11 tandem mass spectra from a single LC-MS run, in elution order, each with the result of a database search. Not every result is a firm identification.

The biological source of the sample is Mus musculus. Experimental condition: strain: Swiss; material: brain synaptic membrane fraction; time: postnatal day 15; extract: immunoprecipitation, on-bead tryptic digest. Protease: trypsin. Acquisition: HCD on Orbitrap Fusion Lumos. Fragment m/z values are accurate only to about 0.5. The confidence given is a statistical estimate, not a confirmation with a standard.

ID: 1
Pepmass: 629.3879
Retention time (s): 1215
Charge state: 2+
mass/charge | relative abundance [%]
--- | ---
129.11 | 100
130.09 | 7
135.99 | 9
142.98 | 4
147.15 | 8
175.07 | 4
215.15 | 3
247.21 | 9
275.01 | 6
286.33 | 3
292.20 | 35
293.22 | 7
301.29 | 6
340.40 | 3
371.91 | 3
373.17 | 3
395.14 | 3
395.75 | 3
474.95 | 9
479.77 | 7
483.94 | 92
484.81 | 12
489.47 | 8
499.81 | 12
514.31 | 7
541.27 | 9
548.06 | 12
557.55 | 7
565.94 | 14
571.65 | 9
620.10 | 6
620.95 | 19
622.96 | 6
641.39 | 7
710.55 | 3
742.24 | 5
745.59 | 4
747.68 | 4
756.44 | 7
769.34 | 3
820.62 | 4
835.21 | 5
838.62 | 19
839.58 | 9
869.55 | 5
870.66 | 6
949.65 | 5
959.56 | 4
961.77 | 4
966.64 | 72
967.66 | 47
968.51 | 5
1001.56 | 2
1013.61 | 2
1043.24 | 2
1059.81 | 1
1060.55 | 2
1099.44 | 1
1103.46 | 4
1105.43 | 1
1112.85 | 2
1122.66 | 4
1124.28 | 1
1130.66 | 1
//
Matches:
#1 YKPLDLRPKK (very strong)
PTMs: none
Bond coverage: 5 of 9
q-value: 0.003
Species: Mus musculus
Measured neutral mass: 1256.761 Da
Marked peaks: y1-H2O (129.11), y1 (147.15), b2 (292.20), y8-H2O++ (474.95), y8++ (483.94), y9++ (548.06), y5 (641.39), y6 (756.44), y8-NH3 (949.65), y8 (966.64), y8 isotope (967.66)

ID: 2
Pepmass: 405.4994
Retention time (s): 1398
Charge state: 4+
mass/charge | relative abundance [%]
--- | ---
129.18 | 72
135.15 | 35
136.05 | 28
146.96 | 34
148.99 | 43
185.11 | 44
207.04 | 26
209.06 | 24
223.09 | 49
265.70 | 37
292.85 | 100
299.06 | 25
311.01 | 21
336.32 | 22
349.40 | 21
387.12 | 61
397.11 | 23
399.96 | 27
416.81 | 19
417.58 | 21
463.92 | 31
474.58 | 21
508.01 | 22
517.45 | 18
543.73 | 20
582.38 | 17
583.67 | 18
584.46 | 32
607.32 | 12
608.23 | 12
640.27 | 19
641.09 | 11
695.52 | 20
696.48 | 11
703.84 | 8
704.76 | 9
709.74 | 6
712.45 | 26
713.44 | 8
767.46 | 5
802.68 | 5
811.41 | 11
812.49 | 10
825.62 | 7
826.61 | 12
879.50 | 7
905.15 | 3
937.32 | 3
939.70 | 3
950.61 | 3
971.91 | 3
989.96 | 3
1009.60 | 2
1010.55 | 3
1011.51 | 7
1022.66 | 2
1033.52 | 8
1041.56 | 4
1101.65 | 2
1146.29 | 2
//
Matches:
#1 QKITISIHNKLPAR (weak)
#2 VIQRLQGEIAHVKK (very weak)
Measured neutral mass: 1617.968 Da
Marked peaks for the leading candidate: b2++ (129.18), b5++ or y5++ (292.85), b6++ (336.32), y11+++ (417.58), b10++ (582.38), y5 or b5 (584.46), b7-NH3 (767.46)

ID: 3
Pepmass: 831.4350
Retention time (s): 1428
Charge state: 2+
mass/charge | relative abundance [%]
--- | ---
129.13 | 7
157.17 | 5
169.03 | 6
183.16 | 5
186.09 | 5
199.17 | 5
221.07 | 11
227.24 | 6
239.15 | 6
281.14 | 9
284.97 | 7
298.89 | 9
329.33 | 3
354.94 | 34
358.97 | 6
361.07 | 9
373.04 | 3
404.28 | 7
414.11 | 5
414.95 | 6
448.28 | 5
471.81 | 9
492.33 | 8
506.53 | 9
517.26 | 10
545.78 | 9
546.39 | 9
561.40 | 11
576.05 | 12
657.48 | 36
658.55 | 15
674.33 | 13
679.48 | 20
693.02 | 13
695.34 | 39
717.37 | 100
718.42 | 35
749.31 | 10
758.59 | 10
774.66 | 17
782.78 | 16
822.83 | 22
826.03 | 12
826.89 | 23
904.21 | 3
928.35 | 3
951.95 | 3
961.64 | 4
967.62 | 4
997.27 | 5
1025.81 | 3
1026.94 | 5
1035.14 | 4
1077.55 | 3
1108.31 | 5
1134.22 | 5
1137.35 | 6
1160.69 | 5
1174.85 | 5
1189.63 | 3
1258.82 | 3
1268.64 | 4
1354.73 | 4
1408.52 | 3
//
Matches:
#1 RSPSAATSSHYLGSLK (strong)
PTMs: none
Bond coverage: 2 of 15
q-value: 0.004
Species: Mus musculus
Measured neutral mass: 1660.855 Da
Marked peaks: b2-NH3 (227.24), y3-H2O (329.33), y4 (404.28), y5 (517.26), b15++ or b8 (758.59), b12 (1258.82)

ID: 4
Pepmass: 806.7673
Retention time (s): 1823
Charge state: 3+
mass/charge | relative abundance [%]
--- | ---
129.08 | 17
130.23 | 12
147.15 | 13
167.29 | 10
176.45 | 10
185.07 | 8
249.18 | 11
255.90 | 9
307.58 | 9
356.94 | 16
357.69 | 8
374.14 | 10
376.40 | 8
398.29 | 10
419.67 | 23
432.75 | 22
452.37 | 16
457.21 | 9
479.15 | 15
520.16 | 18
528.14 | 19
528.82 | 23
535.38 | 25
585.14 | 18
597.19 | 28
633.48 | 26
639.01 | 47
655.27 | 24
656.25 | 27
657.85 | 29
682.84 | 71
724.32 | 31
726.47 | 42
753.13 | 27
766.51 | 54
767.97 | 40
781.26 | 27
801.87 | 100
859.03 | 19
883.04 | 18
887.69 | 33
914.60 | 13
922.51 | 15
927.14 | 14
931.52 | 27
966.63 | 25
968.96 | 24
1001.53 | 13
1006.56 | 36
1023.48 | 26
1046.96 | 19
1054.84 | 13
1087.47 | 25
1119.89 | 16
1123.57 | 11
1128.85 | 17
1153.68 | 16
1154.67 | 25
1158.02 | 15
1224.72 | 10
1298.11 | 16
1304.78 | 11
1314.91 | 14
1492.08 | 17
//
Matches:
#1 TGTRENQPAVVHLQGQGSAIQVK (strong)
PTMs: none
Bond coverage: 9 of 22
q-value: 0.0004
Species: Mus musculus
Measured neutral mass: 2417.280 Da
Marked peaks: y1-H2O (129.08), y1 (147.15), y3 (374.14), b4-H2O (398.29), b5-NH3 or b10++ (528.14), y12++ (633.48), y13++ (682.84), b14++ (766.51), y15++ (767.97), b16++ (859.03), b17++ or y9 (887.69), b19++ (966.63), b20++ (1023.48), b21++ (1087.47), b11 (1153.68)

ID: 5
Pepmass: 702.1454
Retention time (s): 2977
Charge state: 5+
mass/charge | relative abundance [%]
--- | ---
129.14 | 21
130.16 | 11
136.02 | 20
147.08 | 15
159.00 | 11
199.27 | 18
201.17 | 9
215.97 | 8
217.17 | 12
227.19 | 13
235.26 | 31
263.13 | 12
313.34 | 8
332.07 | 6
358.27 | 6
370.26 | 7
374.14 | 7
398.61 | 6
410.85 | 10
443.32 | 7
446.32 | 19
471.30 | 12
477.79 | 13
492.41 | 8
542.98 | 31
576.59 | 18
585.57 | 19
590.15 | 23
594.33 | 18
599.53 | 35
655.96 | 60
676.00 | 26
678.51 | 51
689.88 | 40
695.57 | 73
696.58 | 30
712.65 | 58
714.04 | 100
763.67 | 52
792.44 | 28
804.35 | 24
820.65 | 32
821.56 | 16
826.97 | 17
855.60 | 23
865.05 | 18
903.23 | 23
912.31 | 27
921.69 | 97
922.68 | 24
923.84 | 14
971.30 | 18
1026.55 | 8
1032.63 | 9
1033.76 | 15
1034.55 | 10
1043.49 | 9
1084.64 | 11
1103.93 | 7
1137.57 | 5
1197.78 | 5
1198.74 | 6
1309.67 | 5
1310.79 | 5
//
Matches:
#1 GNGDRQFAGPHFAAVNSNNEIIITDFHNHSVK (strong)
PTMs: none
Bond coverage: 13 of 31
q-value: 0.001
Species: Mus musculus
Measured neutral mass: 3505.691 Da
Marked peaks: y1-H2O (129.14), y1 (147.08), a3 (201.17), y8++ (492.41), y9++ (542.98), b17+++ (576.59), y10++ (599.53), y11++ (655.96), b13++ (678.51), b20+++ (695.57), y12++ (712.65), b14++ (714.04), b15++ (763.67), b16++ (820.65), b9 (903.23), y9 (1084.64), b11 (1137.57), y10 (1197.78)

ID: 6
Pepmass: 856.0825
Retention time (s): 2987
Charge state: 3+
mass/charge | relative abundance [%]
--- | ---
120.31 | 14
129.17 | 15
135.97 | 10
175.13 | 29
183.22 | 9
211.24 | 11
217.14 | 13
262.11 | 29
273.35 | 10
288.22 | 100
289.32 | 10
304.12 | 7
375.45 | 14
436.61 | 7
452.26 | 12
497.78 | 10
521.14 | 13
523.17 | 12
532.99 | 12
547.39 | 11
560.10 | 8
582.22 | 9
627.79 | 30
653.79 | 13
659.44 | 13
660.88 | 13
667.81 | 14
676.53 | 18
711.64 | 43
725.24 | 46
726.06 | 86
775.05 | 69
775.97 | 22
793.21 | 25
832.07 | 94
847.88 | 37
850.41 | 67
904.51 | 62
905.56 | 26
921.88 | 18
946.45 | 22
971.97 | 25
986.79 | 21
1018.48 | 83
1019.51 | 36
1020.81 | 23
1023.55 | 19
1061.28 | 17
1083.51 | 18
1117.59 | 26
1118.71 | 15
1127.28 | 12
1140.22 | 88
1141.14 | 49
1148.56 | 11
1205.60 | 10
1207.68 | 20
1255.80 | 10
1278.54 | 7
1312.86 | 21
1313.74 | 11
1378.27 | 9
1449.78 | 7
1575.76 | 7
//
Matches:
#1 FRASTIMPSSSFHVNPTSSEDLR (very strong)
PTMs: none
Bond coverage: 8 of 22
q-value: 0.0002
Species: Mus musculus
Measured neutral mass: 2565.226 Da
Marked peaks: y1 (175.13), y2 (288.22), b2 (304.12), y11++ (627.79), b6-NH3 (659.44), b6 (676.53), b13++ (725.24), b14++ (775.05), y15++ or b15++ (832.07), precursor-H2O+++ (850.41), y8 or b8 (904.51), y9 (1018.48), y9 isotope (1019.51), y10 (1117.59), y10 isotope (1118.71), b21++ (1140.22), b11-NH3 (1148.56), b13 (1449.78), y14 (1575.76)

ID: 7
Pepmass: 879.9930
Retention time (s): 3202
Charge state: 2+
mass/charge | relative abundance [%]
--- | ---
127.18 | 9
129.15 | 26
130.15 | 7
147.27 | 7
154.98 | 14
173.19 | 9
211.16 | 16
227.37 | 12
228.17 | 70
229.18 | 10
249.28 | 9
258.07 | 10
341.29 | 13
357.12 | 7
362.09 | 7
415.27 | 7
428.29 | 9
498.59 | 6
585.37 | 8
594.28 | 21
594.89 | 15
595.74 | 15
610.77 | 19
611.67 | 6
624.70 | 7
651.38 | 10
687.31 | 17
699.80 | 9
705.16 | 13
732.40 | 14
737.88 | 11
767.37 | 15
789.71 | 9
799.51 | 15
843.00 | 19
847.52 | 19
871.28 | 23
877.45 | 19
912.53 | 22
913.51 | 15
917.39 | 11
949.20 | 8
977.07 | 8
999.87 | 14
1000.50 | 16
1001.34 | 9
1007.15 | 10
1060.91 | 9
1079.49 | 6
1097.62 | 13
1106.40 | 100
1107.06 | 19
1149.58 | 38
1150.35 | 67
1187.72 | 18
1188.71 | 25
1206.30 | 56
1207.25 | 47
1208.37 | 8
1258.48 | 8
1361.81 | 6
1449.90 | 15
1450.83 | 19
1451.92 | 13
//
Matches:
#1 IRMGLEVIPVTSTTNK (strong)
PTMs: none
Bond coverage: 6 of 15
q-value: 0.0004
Species: Mus musculus
Measured neutral mass: 1757.971 Da
Marked peaks: y1-H2O (129.15), y1 (147.27), y3 (362.09), y8-H2O++ (415.27), y11++ (594.89), y6 (651.38), y7-H2O (732.40), b7 (799.51), y8 (847.52), precursor-H2O++ (871.28), b8 (912.53), b8 isotope (913.51), y11 (1188.71)

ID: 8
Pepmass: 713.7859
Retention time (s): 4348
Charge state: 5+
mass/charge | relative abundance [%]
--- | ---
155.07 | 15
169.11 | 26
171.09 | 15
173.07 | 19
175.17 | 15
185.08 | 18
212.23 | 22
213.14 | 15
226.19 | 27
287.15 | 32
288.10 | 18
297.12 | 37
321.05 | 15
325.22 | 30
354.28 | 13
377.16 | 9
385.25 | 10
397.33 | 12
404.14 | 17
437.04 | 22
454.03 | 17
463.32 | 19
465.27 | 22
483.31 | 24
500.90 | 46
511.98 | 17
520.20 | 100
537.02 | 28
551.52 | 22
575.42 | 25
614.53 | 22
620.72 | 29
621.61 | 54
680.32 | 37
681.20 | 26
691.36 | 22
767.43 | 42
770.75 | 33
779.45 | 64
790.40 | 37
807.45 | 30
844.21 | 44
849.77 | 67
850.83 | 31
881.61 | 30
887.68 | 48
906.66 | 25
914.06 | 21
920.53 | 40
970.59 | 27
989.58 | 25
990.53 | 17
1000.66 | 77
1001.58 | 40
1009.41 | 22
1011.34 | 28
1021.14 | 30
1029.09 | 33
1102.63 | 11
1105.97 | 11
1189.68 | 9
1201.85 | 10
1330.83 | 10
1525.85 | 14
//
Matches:
#1 ASAGPVPGAVVIAEGLHPSLPSPTGNSTPLGTSKEIR (strong)
PTMs: none
Bond coverage: 9 of 36
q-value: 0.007
Species: Mus musculus
Measured neutral mass: 3563.893 Da
Marked peaks: y1 (175.17), b3-H2O (212.23), b4 (287.15), b6-H2O (465.27), b6 (483.31), y9++ (500.90), y10++ (551.52), y15++ or a10 (779.45), y7 (790.40), b10 (807.45), y25+++ (849.77), b11 (906.66), y27+++ (920.53), y9 (1000.66), y9 isotope (1001.58)

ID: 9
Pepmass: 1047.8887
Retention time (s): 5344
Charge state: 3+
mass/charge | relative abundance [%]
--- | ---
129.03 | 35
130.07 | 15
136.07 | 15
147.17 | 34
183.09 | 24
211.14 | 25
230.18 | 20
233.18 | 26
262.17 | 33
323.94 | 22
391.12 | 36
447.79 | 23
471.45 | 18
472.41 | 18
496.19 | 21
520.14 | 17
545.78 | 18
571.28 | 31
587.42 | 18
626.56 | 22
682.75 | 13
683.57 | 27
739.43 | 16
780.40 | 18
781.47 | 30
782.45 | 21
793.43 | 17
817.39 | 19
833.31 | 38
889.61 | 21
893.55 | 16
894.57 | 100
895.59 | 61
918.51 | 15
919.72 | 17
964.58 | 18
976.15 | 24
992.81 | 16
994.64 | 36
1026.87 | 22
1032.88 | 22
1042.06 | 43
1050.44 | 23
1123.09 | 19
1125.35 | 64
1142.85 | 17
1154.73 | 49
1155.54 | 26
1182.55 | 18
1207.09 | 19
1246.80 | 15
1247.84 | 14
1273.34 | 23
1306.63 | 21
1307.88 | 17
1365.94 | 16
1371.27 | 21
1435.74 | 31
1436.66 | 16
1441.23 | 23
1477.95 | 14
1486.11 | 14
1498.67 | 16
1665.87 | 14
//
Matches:
#1 RFPVAPLIPYPLITKEDINAIEMEEDK (very strong)
PTMs: none
Bond coverage: 19 of 26
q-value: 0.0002
Species: Mus musculus
Measured neutral mass: 3140.644 Da
Marked peaks: y1-H2O or a1 (129.03), immonium Y (136.07), y1 (147.17), y2 (262.17), y3 (391.12), b8++ (447.79), y4 (520.14), b5 (571.28), b11++ (626.56), b13++ (739.43), y6 (780.40), b7 (781.47), y14++ (833.31), y15++ (889.61), y7 (893.55), b8 (894.57), b8 isotope (895.59), b16++ (918.51), y8 (964.58), b17++ (976.15), y17++ (994.64), b18++ (1032.88), precursor-H2O+++ (1042.06), b20++ (1125.35), b10 (1154.73), b10 isotope (1155.54), y11 (1306.63), y24++ (1371.27), y12 (1435.74), y12 isotope (1436.66), b25++ (1441.23), b13 (1477.95), b26++ (1498.67)

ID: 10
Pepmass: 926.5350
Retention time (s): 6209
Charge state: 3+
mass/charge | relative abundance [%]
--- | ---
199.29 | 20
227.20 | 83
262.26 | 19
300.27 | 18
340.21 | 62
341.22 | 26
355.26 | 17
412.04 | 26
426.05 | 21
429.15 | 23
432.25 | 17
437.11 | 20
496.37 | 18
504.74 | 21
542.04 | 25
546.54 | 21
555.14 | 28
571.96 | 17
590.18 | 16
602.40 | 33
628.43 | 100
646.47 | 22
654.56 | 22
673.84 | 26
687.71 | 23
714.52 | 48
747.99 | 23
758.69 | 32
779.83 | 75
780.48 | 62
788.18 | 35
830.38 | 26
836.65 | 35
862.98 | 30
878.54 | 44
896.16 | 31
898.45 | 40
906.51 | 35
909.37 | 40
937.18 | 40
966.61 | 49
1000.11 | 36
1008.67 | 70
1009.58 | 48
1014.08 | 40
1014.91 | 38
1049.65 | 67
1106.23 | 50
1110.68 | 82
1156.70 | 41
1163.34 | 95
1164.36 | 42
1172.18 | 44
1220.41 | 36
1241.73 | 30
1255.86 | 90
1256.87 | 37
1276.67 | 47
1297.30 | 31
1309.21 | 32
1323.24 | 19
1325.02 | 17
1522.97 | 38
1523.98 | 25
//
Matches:
#1 LLLLNLASNRLSTLPQEALDGLGSLR (strong)
PTMs: none
Bond coverage: 11 of 25
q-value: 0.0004
Species: Mus musculus
Measured neutral mass: 2776.583 Da
Marked peaks: a2 (199.29), b2 (227.20), b3 (340.21), y4 (432.25), b10++ (555.14), y6 (602.40), y12++ (628.43), y8 (830.38), y19++ (1014.08), y20++ (1049.65), y21++ (1106.23), y22++ (1163.34), y12 (1255.86), y12 isotope (1256.87), y24++ (1276.67), b14 (1522.97), b14 isotope (1523.98)

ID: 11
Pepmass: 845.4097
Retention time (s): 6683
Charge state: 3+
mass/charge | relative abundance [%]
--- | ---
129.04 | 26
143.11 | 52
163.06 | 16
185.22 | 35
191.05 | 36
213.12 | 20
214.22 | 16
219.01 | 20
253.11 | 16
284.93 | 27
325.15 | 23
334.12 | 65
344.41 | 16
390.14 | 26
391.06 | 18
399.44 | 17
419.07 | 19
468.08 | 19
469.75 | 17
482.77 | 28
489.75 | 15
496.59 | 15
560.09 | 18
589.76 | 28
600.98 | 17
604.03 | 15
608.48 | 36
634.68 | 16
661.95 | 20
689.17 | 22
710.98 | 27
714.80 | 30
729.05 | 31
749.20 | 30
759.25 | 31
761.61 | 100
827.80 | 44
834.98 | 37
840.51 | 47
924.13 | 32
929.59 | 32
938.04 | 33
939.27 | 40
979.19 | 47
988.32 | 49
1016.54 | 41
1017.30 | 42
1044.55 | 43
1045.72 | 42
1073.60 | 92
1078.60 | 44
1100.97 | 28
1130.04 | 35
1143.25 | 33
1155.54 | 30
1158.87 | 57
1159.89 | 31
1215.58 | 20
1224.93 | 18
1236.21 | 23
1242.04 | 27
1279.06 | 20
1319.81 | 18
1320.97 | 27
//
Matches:
#1 SMDIDDFIRLLHGFNAEGIHFS (very strong)
PTMs: none
Bond coverage: 12 of 21
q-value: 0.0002
Species: Mus musculus
Measured neutral mass: 2533.207 Da
Marked peaks: a2 (191.05), b2 (219.01), y2 (253.11), b3 (334.12), y3 (390.14), y5 (560.09), b10++ (604.03), y11++ (608.48), y6 (689.17), b12++ (729.05), b20+++ (761.61), y16++ (929.59), b17++ (988.32), b18++ (1016.54), y18++ (1044.55), y10 (1078.60), y19++ (1100.97), y20++ (1158.87), y11 (1215.58), b11 (1319.81)